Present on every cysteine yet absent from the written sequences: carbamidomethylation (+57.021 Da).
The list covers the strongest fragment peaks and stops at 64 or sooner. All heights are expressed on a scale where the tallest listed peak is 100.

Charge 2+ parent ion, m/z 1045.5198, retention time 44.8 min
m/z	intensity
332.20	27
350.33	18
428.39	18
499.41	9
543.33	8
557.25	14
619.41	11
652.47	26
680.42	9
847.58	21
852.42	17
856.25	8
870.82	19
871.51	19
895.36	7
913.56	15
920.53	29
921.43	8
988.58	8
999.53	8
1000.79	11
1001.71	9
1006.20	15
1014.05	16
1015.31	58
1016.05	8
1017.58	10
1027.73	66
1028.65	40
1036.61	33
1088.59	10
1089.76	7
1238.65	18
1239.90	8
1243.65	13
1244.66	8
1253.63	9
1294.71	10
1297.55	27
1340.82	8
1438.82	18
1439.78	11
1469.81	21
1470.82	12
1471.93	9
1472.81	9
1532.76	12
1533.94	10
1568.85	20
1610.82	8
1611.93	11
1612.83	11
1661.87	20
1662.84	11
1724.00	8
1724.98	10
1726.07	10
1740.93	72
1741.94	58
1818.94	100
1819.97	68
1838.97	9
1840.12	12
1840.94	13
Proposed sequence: HIVPGDLDEYVTVQHDPR
How sure: 0.90
Elemental formula: C92H140N26O30
Theoretical neutral mass: 2089.0229 Da
Bonds covered: 7 of 17
Taxon: Cutibacterium granulosum
Neutral mass: 2089.025 Da
Stretches of unproven order: H1-I2, P4-D6, L7-D8, E9-V11, T12-V13, Q14-D16, P17-R18
Ions assigned:
350.33  b3
619.41  b6
652.47  y5
847.58  b8
852.42  y7 or b15^2+
920.53  y16^2+
1036.61  precursor-H2O^2+
1238.65  b11
1243.65  y10
1244.66  y10 iso1
1340.82  y11-H2O
1438.82  b13
1439.78  b13 iso1
1568.85  y13-H2O
1740.93  y15
1741.94  y15 iso1
1818.94  b16
1819.97  b16 iso1
1840.12  y16
1840.94  y16 iso1

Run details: The sample analysed here came from Cutibacterium granulosum DSM 20700. Proteolytic enzyme: trypsin. Instrument used: Orbitrap Fusion Lumos. Fragmentation used: CID. Fragment m/z values are accurate only to about 0.5.